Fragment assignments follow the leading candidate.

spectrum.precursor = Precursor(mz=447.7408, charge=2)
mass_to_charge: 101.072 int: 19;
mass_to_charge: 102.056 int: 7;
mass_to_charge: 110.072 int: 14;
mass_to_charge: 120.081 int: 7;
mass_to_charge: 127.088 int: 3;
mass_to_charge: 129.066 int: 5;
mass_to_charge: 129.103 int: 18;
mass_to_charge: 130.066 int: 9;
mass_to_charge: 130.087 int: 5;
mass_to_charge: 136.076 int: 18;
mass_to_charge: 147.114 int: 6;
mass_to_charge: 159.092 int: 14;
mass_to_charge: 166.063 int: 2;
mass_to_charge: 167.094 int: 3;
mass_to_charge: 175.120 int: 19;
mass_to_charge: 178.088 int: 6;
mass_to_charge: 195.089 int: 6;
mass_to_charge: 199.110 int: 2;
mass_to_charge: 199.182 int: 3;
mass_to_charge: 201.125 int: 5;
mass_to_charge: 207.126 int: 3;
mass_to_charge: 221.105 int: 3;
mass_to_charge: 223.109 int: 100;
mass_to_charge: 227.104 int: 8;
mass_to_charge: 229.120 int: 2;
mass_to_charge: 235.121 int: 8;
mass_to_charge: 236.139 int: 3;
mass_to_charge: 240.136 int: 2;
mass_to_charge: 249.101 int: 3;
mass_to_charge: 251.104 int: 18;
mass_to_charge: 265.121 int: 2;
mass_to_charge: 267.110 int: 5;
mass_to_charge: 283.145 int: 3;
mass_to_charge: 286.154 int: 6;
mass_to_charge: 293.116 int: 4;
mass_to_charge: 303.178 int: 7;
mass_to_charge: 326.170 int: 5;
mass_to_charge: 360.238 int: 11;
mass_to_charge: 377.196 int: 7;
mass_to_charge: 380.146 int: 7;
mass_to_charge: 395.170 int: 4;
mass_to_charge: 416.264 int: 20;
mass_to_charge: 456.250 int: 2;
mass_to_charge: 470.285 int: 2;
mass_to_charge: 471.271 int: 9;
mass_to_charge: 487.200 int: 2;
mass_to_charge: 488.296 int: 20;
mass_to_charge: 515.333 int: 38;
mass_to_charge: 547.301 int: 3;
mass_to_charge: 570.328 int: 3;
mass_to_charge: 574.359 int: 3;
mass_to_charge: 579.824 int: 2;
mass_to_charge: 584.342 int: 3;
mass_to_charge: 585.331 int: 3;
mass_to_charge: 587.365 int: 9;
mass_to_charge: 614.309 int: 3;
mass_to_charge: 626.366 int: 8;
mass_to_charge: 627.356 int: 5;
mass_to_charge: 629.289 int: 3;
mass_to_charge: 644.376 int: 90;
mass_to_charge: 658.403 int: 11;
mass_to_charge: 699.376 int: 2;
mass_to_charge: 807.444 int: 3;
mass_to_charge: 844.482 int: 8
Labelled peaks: 175.120 -> y1; 303.178 -> y2; 416.264 -> y3; 515.333 -> y4; 644.376 -> y5; 807.444 -> y6; 251.104 -> b2; 380.146 -> b3; 286.154 -> y2-NH3; 626.366 -> y5-H2O; 223.109 -> a2; 201.125 -> EV-CO internal; 229.120 -> EV internal; 265.121 -> YE-CO internal; 293.116 -> YE internal; 101.072 -> imm. Q; 102.056 -> imm. E; 136.076 -> imm. Y
Top hit: SYEVLQR 99%
Modified residues: none | Molecular formula: C39H63N11O13 | Theoretical neutral mass: 893.4607 Da | Share of listed intensity explained: 59% | Backbone bonds with an ion: 6 of 6 | Protein match: UDP-N-acetylglucosamine 2-epimerase (DEACI_2087, A0A8S0X1H9) | Protein positions: 80-86 | Neutral mass: 893.467 Da
Probable co-eluting peptide: GAEHPHLAQKPEVWAVQGKR/5 at m/z 448.45, with 129.066 -> b2; 360.238 -> y3; 395.170 -> b4; 488.296 -> y4; 587.365 -> y5; 658.403 -> y6; 844.482 -> y7

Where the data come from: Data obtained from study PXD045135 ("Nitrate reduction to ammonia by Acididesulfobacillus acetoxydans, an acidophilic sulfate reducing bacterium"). The sample originates from Acididesulfobacillus acetoxydans. Sample conditions: strain: DSM 29876; material: cells; medium: anoxic basal medium with glycerol and yeast extract; time: mid-exponential phase; treatment: nitrate as electron acceptor (20 mM nitrate). Protein digestion was performed with trypsin. The fragmentation method was HCD, and the measurements were made on Orbitrap Exploris 480.